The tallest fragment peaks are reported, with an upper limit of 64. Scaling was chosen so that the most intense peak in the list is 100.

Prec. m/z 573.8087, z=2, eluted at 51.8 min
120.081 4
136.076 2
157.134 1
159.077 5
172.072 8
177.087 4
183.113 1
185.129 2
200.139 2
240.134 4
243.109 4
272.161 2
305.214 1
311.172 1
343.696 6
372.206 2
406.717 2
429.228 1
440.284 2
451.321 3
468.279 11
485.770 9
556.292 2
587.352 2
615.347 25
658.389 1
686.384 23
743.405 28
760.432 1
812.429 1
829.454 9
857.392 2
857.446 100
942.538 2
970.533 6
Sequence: (tmtpro)-YFAGNLAS
Estimated probability: 99%
Alternative assignments: none
Modified residues: a TMTpro tag on the N-terminus; Chemical formula: C47[13C]7H80N10[15N]2O15; Precursor mass error: -1.1 ppm; Matched intensity: 87%; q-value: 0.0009; Measured neutral mass: 1145.603 Da; Cleavage: one end was not made by the enzyme
Ion assignments: 120.081 -> immonium F | 136.076 -> immonium Y | 157.134 -> int. LA-CO | 159.077 -> y2-H2O | 172.072 -> int. GN | 177.087 -> y2 | 185.129 -> int. LA | 243.109 -> int. AGN | 272.161 -> y3-H2O | 305.214 -> tag ion | 440.284 -> a1 | 468.279 -> b1 | 587.352 -> a2 | 615.347 -> b2 | 658.389 -> a3 | 686.384 -> b3 | 743.405 -> b4 | 829.454 -> a5 | 857.446 -> b5 | 942.538 -> a6 | 970.533 -> b6

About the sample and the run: Species sampled: Mus musculus. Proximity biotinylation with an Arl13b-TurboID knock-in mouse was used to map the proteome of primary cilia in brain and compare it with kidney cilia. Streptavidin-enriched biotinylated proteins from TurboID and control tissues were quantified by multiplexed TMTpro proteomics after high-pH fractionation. Sample conditions: extract: streptavidin-enriched biotinylated proteins; fraction: fraction 7. Cleaved with trypsin. Dissociation method: HCD.